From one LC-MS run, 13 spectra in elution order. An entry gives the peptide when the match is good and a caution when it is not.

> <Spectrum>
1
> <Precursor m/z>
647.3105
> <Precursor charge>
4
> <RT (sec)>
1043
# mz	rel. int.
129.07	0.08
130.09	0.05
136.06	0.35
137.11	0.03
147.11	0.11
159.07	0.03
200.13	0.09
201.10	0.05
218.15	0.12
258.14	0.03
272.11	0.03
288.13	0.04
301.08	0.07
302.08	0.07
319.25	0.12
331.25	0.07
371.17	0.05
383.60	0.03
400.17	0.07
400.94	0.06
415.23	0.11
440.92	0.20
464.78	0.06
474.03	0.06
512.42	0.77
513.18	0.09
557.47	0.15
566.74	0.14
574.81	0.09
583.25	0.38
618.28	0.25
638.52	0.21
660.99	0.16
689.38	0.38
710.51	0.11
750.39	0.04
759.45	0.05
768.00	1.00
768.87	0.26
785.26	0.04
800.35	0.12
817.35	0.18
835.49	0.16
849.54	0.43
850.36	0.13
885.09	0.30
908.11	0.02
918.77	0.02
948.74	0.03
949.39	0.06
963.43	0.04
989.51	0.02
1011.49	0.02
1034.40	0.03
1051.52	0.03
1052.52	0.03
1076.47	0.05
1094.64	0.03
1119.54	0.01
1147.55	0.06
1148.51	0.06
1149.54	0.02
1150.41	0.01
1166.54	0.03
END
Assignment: K(carb)AEEHISSSHGDVDYAQASAELAK - moderate; else (carb)-KAEEHISSSHGDVDYAQASAELAK - very weak
Measured neutral mass: 2585.213 Da
Explained peaks for the first candidate: y1 = 147.11, y2 = 218.15, y3 = 331.25, y6 = 618.28, y7 = 689.38, y8 = 817.35, y10 = 1051.52, y11 = 1166.54, b14++ = 768.00, b15++ = 849.54, b16++ = 885.09, b17++ = 949.39, y1-H2O = 129.07, y2-H2O = 200.13, b14-H2O++ = 759.45, immonium Y = 136.06

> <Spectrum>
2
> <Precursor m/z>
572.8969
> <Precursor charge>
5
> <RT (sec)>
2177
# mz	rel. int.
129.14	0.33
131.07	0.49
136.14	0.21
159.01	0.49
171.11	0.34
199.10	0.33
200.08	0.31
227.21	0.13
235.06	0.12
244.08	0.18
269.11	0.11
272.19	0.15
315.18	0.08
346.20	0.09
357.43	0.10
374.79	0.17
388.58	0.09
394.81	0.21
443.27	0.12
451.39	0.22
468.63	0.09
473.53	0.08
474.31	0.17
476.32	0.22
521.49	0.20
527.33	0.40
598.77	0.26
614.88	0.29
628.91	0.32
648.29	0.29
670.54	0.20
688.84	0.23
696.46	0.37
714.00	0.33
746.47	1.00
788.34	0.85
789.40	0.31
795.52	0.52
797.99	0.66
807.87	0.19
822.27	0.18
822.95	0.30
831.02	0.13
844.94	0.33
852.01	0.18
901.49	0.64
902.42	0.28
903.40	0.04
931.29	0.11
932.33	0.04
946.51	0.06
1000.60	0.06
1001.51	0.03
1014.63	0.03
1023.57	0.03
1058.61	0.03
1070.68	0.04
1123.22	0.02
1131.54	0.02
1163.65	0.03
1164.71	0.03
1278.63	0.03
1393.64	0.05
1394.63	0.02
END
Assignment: SALPTPHEIR(cit)NHLDDYVIGQEQAKK - moderate; else SALPTPHEIRN(deam)HLDDYVIGQEQAKK - very weak
Measured neutral mass: 2859.448 Da
Explained peaks for the first candidate: y3 = 346.20, y4 = 474.31, y7 = 788.34, y7++ = 394.81, y8 = 901.49, y8++ = 451.39, y9 = 1000.60, y10 = 1163.65, y11 = 1278.63, y12 = 1393.64, y14++ = 822.27, y17++ = 1014.63, y20+++ = 797.99, b2 = 159.01, b3 = 272.19, b9 = 946.51, b16++ = 931.29, y1-H2O = 129.14, a2 = 131.07, a3 = 244.08, y12-NH3++ or y12-H2O++ = 688.84, immonium Y = 136.14, y7 iso1 = 789.40, y8 iso1 = 902.42, y9 iso1 = 1001.51, y12 iso1 = 1394.63

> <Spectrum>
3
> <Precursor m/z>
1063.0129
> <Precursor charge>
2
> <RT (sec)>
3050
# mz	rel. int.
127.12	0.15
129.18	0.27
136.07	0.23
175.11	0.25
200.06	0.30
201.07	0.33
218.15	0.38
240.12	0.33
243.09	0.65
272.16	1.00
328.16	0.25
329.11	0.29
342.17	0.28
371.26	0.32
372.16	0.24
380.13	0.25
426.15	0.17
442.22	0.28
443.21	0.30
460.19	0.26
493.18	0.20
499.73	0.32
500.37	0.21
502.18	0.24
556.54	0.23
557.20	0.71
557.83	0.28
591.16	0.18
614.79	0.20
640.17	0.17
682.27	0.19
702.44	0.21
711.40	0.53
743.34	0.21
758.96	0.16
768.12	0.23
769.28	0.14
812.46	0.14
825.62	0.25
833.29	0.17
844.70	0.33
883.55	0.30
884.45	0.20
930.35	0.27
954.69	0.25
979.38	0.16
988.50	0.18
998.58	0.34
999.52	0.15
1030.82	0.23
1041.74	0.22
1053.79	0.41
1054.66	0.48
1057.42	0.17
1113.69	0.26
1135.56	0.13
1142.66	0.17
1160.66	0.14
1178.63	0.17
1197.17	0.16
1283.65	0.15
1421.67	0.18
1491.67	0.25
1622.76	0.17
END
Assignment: AK(carb)VTEKETTFNELMNQQA - strong
Precursor error: -2.1 ppm
Measured neutral mass: 2124.011 Da
Explained peaks: y2 = 218.15, y4 = 460.19, y5 = 591.16, y7 = 833.29, b2 = 243.09, b3 = 342.17, b4 = 443.21, b10 = 1178.63, b12 = 1421.67, b12++ = 711.40, y2-H2O = 200.06, y2-NH3 = 201.07, y3-H2O = 328.16, y3-NH3 = 329.11, y4-H2O = 442.22, y15-H2O++ = 883.55, b4-NH3 = 426.15, b6-H2O = 682.27, b7-NH3 = 812.46, b8 or y8-NH3 = 930.35, prec-H2O++ = 1053.79

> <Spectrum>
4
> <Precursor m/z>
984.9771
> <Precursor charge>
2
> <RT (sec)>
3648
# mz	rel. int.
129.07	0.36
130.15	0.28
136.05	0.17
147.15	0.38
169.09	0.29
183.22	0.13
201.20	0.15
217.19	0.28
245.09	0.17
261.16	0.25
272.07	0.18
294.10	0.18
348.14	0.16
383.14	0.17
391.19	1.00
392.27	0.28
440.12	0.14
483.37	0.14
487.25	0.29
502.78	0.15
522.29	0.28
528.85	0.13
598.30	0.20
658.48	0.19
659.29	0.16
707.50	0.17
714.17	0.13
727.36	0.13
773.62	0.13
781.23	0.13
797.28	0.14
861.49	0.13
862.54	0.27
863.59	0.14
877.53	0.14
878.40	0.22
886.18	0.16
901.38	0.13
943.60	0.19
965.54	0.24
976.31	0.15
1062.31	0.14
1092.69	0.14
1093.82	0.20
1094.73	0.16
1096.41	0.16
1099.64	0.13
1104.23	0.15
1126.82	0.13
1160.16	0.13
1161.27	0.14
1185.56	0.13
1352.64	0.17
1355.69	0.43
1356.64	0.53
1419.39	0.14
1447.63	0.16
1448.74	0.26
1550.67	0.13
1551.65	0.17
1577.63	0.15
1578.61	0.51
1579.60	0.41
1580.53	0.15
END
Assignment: unknown
Measured neutral mass: 1967.940 Da

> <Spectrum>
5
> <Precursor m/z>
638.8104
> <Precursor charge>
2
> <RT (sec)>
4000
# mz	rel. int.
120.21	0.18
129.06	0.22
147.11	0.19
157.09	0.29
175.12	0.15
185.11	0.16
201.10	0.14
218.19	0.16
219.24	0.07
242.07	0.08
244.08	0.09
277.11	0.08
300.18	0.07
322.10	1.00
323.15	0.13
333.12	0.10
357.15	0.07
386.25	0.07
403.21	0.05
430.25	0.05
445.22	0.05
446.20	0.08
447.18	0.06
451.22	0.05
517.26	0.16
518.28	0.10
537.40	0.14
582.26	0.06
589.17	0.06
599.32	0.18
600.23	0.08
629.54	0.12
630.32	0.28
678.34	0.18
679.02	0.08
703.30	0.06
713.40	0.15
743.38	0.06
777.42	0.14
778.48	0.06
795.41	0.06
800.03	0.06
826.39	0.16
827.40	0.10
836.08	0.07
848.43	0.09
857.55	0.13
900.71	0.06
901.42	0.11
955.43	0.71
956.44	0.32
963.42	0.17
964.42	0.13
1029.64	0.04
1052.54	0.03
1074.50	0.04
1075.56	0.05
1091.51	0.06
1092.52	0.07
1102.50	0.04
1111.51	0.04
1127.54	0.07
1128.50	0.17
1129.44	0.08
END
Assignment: (carb)-MFEINPVNNR - moderate
Measured neutral mass: 1275.606 Da
Explained peaks: y3 = 403.21, y5 = 599.32, y5++ = 300.18, y6 = 713.40, y6++ = 357.15, y7 = 826.39, y8 = 955.43, b2 = 322.10, b3 = 451.22, b5 = 678.34, y1-H2O = 157.09, y3-NH3 = 386.25, y5-NH3 = 582.26, a1 = 147.11, a9 = 1074.50, y1 or b1 = 175.12, immonium F = 120.21, y5 iso1 = 600.23, y7 iso1 = 827.40, y8 iso1 = 956.44

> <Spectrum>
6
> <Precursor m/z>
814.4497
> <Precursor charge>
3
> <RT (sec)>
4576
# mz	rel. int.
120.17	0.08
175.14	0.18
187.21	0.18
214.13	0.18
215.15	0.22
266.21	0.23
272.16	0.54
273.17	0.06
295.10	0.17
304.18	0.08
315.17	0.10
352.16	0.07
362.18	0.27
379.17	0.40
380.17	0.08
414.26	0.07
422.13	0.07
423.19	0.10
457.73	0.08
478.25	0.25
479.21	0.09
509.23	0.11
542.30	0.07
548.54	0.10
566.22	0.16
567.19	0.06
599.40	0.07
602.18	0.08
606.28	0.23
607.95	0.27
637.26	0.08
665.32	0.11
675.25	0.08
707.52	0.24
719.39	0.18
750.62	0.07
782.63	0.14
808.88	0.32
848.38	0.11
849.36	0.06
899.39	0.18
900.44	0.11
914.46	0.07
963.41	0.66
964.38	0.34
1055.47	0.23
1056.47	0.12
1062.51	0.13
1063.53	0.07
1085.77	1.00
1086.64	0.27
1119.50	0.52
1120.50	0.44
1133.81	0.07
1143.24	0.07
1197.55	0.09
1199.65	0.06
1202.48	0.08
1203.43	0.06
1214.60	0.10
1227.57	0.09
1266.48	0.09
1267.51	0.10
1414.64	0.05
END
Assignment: RN(deam)SGLASQVISLPPFQVDLSRR - weak; else RN(deam)SGLASQVISIPPFQVDLSRR - very weak; else RNSGLASQ(deam)VISLPPFQVDLSRR - very weak
Measured neutral mass: 2440.327 Da
Explained peaks for the first candidate: y1 = 175.14, y4++ = 266.21, y10 = 1214.60, y10++ = 607.95, y12 = 1414.64, y20++ = 1085.77, y21++ = 1143.24, b2 = 272.16, b9 = 914.46, b9++ = 457.73, b12 = 1227.57, y10-NH3 = 1197.55, prec-H2O+++ = 808.88, immonium F = 120.17

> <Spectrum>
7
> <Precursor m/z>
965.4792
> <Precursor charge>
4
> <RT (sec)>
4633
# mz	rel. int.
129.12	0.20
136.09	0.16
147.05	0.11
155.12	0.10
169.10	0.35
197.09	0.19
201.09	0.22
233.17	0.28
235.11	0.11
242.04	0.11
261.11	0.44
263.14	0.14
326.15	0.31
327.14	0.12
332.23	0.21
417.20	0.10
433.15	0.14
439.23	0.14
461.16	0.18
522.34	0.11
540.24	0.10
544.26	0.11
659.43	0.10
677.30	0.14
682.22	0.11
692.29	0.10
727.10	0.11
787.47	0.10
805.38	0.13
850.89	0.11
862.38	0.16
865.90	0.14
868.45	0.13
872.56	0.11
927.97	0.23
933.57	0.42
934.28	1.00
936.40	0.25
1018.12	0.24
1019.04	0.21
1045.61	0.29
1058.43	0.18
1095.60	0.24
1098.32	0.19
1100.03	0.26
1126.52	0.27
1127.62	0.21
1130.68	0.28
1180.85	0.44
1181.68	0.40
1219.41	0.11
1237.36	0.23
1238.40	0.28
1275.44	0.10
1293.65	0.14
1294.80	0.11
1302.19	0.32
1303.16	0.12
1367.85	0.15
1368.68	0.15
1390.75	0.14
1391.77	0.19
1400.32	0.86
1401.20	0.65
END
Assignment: FLAETDQGPVPVEITAVEDDHVVVDGNHMLAGQNLK picked at isotope +1 - moderate; else FLAETDQGPVPVEITAVEDDHVVVDGNHMLAGQN(deam)LK - very weak; else FLAETDQGPVPVEITAVEDDHVVVDGN(deam)HMLAGQNLK - very weak
Measured neutral mass: 3857.888 Da (M+1 peak)
Explained peaks for the first candidate: y1 = 147.05, y20++ = 1095.60, y23++ = 1238.40, y26++ = 1400.32, y26+++ = 934.28, b2 = 261.11, b3 = 332.23, b4 = 461.16, b6 = 677.30, b7 = 805.38, b8 = 862.38, b10 = 1058.43, y1-H2O = 129.12, b5-H2O = 544.26, a2 = 233.17

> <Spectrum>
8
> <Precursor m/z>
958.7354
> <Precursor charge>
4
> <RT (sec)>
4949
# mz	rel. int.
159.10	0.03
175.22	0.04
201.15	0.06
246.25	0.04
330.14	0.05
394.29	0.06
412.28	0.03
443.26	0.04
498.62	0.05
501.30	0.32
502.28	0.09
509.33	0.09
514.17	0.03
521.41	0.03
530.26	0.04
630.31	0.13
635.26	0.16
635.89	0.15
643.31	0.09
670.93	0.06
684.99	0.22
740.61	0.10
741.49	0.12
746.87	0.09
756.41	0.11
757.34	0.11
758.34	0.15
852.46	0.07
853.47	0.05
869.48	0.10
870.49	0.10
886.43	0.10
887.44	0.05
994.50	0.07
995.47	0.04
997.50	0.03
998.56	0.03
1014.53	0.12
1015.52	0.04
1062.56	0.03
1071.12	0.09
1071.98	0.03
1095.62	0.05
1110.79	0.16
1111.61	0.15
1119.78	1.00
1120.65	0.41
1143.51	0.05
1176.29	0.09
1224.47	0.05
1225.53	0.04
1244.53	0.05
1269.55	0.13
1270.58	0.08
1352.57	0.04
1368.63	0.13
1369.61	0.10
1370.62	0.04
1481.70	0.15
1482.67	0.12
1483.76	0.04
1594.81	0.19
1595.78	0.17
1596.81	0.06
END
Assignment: AEELAEERILDVLIPPAKNN(deam)WGQTEQQQEPSAAR - very weak; else AEELAEERILDVLIPPAKN(deam)NWGQTEQQQEPSAAR - very weak; else AEELAEERILDVLIPPAKNNWGQ(deam)TEQQQEPSAAR - very weak
Measured neutral mass: 3830.912 Da
Explained peaks for the first candidate: y1 = 175.22, y2 = 246.25, y5 = 501.30, y6 = 630.31, y7 = 758.34, y8 = 886.43, y9 = 1014.53, y10 = 1143.51, y11 = 1244.53, y19++ = 1071.12, y20++ = 1119.78, y20+++ = 746.87, y21++ = 1176.29, b2 = 201.15, b3 = 330.14, b4 = 443.26, b5 = 514.17, b6 = 643.31, b9++ = 521.41, b11 = 1269.55, b11++ = 635.26, b12 = 1368.63, b12++ = 684.99, b13 = 1481.70, b13++ = 741.49, b14 = 1594.81, b18++ = 994.50, y9-NH3 = 997.50, immonium W = 159.10, y5 iso1 = 502.28, y8 iso1 = 887.44, y9 iso1 = 1015.52, b11 iso1 = 1270.58, b12 iso1 = 1369.61, b13 iso1 = 1482.67, b14 iso1 = 1595.78

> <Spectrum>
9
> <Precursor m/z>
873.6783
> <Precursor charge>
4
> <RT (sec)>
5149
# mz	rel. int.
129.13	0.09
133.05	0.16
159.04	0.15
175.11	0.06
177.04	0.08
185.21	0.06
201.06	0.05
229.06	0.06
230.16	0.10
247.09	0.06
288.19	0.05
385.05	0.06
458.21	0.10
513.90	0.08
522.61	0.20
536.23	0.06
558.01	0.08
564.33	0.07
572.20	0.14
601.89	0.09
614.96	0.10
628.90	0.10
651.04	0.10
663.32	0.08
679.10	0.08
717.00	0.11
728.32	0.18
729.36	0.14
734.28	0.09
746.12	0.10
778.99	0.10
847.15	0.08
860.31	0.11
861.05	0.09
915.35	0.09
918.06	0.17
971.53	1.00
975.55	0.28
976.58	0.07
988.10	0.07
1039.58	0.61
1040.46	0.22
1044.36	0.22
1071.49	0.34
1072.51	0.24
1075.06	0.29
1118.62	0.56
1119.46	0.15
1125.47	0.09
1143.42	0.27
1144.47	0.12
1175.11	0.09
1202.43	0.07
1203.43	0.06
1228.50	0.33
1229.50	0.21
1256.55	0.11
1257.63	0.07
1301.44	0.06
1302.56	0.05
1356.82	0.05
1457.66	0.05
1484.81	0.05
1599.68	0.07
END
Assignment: ESWQDK(ac)VEVLSAGADDYVTKPFHIEEVMAR - moderate
Measured neutral mass: 3490.684 Da
Explained peaks: y1 = 175.11, y6 = 734.28, y7 = 847.15, y10 = 1228.50, y10++ = 614.96, y11 = 1356.82, y11++ = 679.10, y12 = 1457.66, y13++ = 778.99, y15++ = 918.06, y16++ = 975.55, y18++ = 1039.58, y19++ = 1075.06, y20++ = 1118.62, y20+++ = 746.12, y21++ = 1175.11, y26+++ = 988.10, b7 = 915.35, b8 = 1044.36, b8++ = 522.61, b9 = 1143.42, b9++ = 572.20, b10 = 1256.55, b10++ = 628.90, y2-NH3 = 229.06, b3-H2O = 385.05, b9-H2O = 1125.47, y4-H2O or b7++ = 458.21, immonium W = 159.04, b9 iso1 = 1144.47, y10 iso1 = 1229.50, b10 iso1 = 1257.63

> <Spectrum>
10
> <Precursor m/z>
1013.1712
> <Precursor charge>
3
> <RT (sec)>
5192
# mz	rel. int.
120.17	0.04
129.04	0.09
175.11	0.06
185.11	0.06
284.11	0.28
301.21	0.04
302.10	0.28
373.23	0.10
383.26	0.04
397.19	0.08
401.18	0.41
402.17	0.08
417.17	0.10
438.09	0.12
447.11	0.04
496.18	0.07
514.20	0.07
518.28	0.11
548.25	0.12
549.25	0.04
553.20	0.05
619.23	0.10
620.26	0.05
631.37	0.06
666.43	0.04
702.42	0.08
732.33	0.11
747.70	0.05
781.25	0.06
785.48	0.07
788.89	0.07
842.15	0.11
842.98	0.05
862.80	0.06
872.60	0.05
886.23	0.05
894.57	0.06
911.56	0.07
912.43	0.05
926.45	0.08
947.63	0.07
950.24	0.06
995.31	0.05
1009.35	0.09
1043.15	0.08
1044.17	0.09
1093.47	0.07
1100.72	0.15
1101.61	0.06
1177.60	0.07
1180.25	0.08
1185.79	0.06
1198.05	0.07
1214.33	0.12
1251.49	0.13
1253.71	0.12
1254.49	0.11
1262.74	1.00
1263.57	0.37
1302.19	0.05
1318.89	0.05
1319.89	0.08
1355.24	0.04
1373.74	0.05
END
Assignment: TTVVIPPQN(deam)DIDLHANDMNFVAIAENGK - very weak; else TTVVIPPQNDIDLHANDMN(deam)FVAIAENGK - very weak; else TTVVIPPQNDIDLHAN(deam)DMNFVAIAENGK - very weak; else TTVVIPPQ(deam)NDIDLHANDMNFVAIAENGK - very weak
Measured neutral mass: 3036.492 Da
Explained peaks for the first candidate: y4 = 447.11, y5 = 518.28, y6 = 631.37, y7 = 702.42, y16++ = 872.60, y19++ = 1044.17, y22++ = 1214.33, y23++ = 1262.74, y23+++ = 842.15, b3 = 302.10, b4 = 401.18, b5 = 514.20, y1-H2O = 129.04, y3-NH3 = 301.21, y23-H2O++ = 1253.71, b2-H2O = 185.11, b3-H2O = 284.11, b4-H2O = 383.26, b23-H2O++ = 1251.49, a2 = 175.11, a4 = 373.23, immonium F = 120.17, b4 iso1 = 402.17

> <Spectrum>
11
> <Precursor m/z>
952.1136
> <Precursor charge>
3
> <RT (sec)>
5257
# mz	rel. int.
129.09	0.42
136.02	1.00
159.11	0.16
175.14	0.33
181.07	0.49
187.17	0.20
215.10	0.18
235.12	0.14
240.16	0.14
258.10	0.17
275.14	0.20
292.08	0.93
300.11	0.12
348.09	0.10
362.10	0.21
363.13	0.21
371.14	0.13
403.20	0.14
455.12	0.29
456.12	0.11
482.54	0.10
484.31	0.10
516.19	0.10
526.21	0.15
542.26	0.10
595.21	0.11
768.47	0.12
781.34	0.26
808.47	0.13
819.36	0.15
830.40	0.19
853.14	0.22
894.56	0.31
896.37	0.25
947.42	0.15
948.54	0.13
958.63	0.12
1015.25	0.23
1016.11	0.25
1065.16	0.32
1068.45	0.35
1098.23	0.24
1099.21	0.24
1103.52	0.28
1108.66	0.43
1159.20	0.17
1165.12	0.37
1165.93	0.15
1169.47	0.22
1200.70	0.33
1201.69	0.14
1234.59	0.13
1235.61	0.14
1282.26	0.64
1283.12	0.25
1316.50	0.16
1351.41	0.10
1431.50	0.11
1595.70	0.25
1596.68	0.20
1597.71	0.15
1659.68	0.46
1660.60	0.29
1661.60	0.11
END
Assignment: YQYALSVLEKPMDFTGN(deam)DTYNLDR - strong
Precursor error: +0.8 ppm
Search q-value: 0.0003
Measured neutral mass: 2853.319 Da
Explained peaks: y1 = 175.14, y3 = 403.20, y6 = 781.34, y7 = 896.37, y9 = 1068.45, y10 = 1169.47, y11 = 1316.50, y12 = 1431.50, y14 = 1659.68, y14++ = 830.40, y15++ = 894.56, y17++ = 1015.25, y18++ = 1065.16, y19++ = 1108.66, y20++ = 1165.12, y21++ = 1200.70, y22++ = 1282.26, b2 = 292.08, b3 = 455.12, b4 = 526.21, b2-NH3 = 275.14, immonium Y = 136.02, b3 iso1 = 456.12, y14 iso1 = 1660.60

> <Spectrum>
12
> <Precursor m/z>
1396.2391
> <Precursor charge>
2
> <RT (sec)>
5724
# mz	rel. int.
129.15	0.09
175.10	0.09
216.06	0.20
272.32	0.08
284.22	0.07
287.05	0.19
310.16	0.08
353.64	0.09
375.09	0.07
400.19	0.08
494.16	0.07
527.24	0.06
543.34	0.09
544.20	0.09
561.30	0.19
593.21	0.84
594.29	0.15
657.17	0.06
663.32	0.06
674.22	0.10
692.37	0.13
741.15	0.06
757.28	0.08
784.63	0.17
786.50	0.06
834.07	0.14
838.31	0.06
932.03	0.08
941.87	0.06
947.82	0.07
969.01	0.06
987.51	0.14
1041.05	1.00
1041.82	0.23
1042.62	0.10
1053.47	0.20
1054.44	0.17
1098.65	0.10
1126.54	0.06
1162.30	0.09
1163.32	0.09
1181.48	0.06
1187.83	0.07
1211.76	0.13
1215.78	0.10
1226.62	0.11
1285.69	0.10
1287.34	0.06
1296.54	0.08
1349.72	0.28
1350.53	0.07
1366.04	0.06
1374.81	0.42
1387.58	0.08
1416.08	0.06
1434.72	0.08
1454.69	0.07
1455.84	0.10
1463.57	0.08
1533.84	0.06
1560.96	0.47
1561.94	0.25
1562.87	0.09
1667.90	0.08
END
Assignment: NFIDAIIKEK(carb)INPAGAPTYVPGEYK - moderate; else NFIDAIIK(carb)EKINPAGAPTYVPGEYK - very weak
Measured neutral mass: 2790.464 Da
Explained peaks for the first candidate: y2 = 310.16, y5 = 593.21, y6 = 692.37, y9 = 1053.47, y11 = 1181.48, y13 = 1349.72, y14 = 1463.57, b3 = 375.09, b5 = 561.30, b6 = 674.22, b10 = 1215.78, b15 = 1667.90, b18++ = 969.01, y1-H2O = 129.15, y7-NH3 = 838.31, b5-H2O = 543.34, b6-NH3 = 657.17, a10 = 1187.83, prec-H2O++ = 1387.58, y5 iso1 = 594.29, y9 iso1 = 1054.44, y13 iso1 = 1350.53

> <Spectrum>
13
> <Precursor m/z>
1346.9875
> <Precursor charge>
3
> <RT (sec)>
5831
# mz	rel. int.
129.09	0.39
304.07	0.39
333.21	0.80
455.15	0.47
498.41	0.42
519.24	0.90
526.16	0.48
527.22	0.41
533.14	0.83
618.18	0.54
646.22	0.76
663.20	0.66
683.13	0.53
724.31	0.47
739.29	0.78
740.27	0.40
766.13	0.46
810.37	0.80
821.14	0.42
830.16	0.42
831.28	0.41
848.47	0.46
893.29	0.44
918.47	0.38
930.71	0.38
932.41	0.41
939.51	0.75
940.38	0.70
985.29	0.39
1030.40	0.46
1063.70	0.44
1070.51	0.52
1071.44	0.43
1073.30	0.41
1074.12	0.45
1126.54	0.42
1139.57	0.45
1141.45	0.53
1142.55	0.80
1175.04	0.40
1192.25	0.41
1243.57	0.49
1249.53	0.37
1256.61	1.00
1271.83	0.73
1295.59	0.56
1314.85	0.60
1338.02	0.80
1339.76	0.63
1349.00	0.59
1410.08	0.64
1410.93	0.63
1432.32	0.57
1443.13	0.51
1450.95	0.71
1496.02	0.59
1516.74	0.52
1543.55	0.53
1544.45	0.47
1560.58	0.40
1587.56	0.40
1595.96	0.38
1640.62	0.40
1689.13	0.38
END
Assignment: SSFNNINASISSINAYKQAVVSAQSSLDAMEAGYSVGTR picked at isotope +1 - weak; else SSFNNINASISSINAYKQ(deam)AVVSAQSSLDAMEAGYSVGTR - very weak; else SSFNNINASISSIN(deam)AYKQAVVSAQSSLDAMEAGYSVGTR - very weak; else SSFNNINASISSINAYKQAVVSAQ(deam)SSLDAMEAGYSVGTR - very weak
Measured neutral mass: 4037.941 Da (M+1 peak)
Explained peaks for the first candidate: y3 = 333.21, y5 = 519.24, y7 = 739.29, y8 = 810.37, y9 = 939.51, y10 = 1070.51, y11 = 1141.45, y12 = 1256.61, y15 = 1543.55, y25++ = 1295.59, y29++ = 1496.02, y31++ = 1595.96, b6 = 663.20, b8 = 848.47, y7 iso1 = 740.27, y10 iso1 = 1071.44, y15 iso1 = 1544.45

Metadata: Digestion enzyme: trypsin. Setup: Orbitrap Fusion, HCD. Fragment masses are of low resolution, good to about 0.5 m/z.